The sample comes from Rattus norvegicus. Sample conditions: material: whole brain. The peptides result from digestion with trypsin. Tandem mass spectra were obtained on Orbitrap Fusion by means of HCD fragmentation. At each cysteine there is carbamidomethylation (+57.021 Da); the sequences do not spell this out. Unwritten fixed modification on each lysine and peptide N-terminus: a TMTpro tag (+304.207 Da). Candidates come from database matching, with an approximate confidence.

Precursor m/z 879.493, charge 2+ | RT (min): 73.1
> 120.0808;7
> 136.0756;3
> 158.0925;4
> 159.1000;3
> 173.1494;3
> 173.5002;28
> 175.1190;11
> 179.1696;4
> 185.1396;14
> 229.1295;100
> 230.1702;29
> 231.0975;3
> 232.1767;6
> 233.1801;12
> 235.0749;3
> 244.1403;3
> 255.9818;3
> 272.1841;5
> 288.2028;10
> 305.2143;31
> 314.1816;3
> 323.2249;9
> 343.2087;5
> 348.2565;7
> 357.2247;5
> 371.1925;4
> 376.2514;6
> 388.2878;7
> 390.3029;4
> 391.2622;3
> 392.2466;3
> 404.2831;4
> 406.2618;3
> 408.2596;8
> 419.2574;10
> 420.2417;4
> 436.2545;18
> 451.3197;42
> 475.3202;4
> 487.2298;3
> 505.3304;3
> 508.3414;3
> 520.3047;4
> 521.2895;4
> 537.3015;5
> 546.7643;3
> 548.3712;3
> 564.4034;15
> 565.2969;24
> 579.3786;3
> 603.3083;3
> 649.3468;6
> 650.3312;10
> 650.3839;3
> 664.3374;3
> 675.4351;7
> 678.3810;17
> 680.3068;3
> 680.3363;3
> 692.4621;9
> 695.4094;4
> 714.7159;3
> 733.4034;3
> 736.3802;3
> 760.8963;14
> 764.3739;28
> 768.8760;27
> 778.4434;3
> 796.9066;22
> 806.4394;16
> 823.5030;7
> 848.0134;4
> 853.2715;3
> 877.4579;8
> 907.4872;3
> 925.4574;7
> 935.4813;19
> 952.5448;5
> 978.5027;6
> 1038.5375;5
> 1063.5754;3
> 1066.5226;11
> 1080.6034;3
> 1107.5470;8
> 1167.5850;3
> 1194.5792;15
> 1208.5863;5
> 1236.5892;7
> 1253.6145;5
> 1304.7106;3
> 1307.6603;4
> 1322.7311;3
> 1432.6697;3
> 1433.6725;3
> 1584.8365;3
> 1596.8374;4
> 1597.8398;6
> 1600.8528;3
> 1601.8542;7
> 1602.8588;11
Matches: {"MELQEMQLK": "moderate, 80%", "MEIQEMQLK": "very weak, 20%"}
Assigned peaks for the leading candidate:
y1: 451.3197
y2: 564.4034
y3: 692.4621
y4: 823.5030
y5: 952.5448
y6: 1080.6034
y8: 1322.7311
b1: 436.2545
b2: 565.2969
b3: 678.3810
b4: 806.4394
b5: 935.4813
b6: 1066.5226
b7: 1194.5792
b8: 1307.6603
y3-NH3: 675.4351
y6-NH3: 1063.5754
y8-H2O: 1304.7106
a1: 408.2596
a2: 537.3015
a3: 650.3839
a4: 778.4434
a5: 907.4872
ELQ internal: 371.1925
tag ion: 305.2143